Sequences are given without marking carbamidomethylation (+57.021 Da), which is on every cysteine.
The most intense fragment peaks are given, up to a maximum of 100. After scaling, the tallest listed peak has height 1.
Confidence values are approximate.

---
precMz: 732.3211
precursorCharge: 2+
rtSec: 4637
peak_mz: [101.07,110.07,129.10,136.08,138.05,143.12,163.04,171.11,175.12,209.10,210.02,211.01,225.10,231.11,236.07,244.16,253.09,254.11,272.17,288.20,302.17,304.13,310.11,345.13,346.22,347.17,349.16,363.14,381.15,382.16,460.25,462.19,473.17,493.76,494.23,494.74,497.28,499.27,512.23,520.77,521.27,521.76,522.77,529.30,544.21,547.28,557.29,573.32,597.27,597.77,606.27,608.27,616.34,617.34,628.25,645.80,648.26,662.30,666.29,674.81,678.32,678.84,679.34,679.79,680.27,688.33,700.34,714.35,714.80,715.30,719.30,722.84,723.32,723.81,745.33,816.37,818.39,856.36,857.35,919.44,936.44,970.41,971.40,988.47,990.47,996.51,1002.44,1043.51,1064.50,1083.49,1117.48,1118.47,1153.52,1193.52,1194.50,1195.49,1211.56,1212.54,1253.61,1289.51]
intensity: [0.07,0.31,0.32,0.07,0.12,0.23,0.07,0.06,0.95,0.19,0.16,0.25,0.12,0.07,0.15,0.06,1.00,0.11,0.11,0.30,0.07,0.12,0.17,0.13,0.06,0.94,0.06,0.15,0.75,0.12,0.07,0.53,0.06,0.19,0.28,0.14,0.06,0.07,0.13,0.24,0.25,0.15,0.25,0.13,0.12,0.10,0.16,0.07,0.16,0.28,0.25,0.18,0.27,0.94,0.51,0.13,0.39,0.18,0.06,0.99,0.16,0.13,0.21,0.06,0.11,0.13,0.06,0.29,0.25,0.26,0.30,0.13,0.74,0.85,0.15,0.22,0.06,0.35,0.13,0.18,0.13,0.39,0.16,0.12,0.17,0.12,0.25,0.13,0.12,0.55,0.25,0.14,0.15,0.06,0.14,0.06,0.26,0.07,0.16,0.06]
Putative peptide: DHQLNHAWN(deam)GDR
Assignment confidence: 0.99
PTMs: deamidation on N9
Molecular formula: C61H86N22O21
Calculated mass: 1462.6338 Da
Error: -4.2 ppm
Bond coverage: 10 of 11
Precursor neutral mass: 1462.628 Da
Ions assigned: b_2+ at 253.09, y_11++ at 674.81, y_1+ at 175.12, y_3+ at 347.17, parent-NH3++ at 723.81, b_3+ at 381.15, parent-H2O++ at 723.32, y_9+ at 1083.49, y_4+ at 462.19, y_5+ at 648.26, y_8+ at 970.41, y_7+ at 856.36, imm(H) at 110.07, y_6+ at 719.30, b_4+ at 494.23, y_10-NH3++ at 597.77, y_10+ at 1211.56, y_10++ at 606.27, b_9+ at 1117.48, b_8+ at 1002.44, b_7+ at 816.37, int HA at 209.10, b_5+ at 608.27, y_10-H2O++ at 597.27, b_6+ at 745.33, b_3-H2O+ at 363.14, y_10-NH3+ at 1194.50, a_2+ at 225.10, imm(Q) at 101.07, y_11-NH3++ at 666.29, b_11+ at 1289.51, y_10-H2O+ at 1193.52

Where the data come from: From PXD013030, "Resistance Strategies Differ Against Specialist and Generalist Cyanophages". Recorded for this sample: organism: Synechococcus; treatment: cyanophage infection. Digestion of the proteins employed trypsin. Fragmentation by HCD; spectra measured on Q Exactive.